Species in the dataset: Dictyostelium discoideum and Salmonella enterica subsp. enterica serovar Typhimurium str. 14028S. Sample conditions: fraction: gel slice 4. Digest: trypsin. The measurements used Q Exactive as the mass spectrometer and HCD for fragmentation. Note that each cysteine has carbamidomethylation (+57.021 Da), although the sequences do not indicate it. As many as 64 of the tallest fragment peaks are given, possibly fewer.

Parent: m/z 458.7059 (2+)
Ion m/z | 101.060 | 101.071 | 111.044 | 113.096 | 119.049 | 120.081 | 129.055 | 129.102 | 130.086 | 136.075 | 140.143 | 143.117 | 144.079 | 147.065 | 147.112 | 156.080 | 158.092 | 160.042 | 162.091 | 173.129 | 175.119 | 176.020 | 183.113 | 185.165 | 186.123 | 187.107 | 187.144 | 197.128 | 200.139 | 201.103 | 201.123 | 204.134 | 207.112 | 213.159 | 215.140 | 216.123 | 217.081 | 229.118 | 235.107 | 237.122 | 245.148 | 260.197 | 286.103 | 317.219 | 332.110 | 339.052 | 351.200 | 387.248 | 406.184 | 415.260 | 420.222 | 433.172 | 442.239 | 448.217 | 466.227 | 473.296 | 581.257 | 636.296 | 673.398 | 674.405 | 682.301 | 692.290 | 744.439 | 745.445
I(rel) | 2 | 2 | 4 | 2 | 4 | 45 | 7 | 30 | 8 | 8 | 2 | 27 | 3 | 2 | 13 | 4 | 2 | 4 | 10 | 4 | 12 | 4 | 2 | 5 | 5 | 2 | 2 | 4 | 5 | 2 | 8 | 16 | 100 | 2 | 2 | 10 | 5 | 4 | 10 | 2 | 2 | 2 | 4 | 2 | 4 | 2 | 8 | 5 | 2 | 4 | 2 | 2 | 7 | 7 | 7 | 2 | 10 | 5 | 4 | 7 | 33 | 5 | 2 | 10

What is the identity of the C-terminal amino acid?
K = lysine.

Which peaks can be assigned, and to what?
147.112 y1 | 204.134 y2 | 351.200 y3 | 466.227 y4 | 581.257 y5 | 682.301 y6 | 235.107 b2 | 129.102 y1-18 | 130.086 y1-17 | 186.123 y2-18 | 187.107 y2-17 | 448.217 y4-18 | 406.184 y7-18^2 | 433.172 b4-18 | 207.112 a2 | 217.081 int TD | 332.110 int TDS[Formyl] | 120.081 imm. F

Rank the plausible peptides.
SFTDS[Formyl]FGK
Estimated probability: 90%

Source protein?
Major vault protein beta (mvpB, P54659, Dictyostelium discoideum), residues 242 to 249.

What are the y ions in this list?
y1, y2, y3, y4, y5 and y6.

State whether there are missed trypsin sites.
None.

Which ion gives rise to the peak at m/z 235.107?
That peak, m/z 235.107, is b2: the first 2 residues (SF), charge 1+.